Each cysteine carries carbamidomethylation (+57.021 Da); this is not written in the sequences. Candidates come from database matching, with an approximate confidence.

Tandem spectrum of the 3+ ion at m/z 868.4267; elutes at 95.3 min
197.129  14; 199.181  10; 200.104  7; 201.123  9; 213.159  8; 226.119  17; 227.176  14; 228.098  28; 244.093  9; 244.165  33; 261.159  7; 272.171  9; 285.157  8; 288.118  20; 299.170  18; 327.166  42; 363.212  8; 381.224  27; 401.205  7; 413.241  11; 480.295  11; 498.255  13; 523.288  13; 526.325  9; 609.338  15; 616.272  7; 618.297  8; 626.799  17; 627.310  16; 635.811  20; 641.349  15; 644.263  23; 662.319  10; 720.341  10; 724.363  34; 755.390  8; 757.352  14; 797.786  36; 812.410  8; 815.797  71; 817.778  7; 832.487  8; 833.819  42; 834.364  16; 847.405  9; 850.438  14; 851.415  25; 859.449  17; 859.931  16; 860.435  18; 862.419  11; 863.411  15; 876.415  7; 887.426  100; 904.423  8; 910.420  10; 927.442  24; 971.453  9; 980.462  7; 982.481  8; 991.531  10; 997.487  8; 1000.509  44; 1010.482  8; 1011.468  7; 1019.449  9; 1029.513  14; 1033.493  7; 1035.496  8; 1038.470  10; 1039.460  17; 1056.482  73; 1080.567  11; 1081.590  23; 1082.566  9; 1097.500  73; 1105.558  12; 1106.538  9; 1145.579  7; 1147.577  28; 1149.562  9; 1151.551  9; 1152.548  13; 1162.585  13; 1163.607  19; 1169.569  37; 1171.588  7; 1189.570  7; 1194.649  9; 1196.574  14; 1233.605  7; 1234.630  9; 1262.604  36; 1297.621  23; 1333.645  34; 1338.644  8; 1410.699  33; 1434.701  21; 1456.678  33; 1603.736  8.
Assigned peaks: 887.426 y7 | 1056.482 b9 | 1000.509 y8 | 1169.569 b10 | 1262.604 y10 | 724.363 y6 | 1333.645 y11 | 244.165 y2 | 1456.678 b13 | 1147.577 y9 | 381.224 y3 | 927.442 b8 | 1434.701 y12 | 288.118 internal TAD | 635.811 b11^2 | 626.799 b11-18^2 | 1039.460 y18^2 | 609.338 y5 | 641.349 b5 | 1152.548 b10-17 | 480.295 y4 | 862.419 precursor-18^3 | 413.241 b3 | 1038.470 b9-18 | 662.319 b12-18^2 | 910.420 b8-17 | 526.325 b4 | 1151.551 b10-18 | 1603.736 b14 | 812.410 b7 | 755.390 b6 | 363.212 y3-18 | 401.205 internal LTAD | 261.159 internal FL
Assignment: [Acetyl]-KIEIDNGDELTADFLYDEVHPK
Posterior probability: 65%

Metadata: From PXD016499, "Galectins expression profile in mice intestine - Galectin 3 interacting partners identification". The sample derives from Mus musculus. The sample: strain: C57BL/6; material: jejunum enterocytes. Protease used: trypsin. Peptide fragmentation: HCD.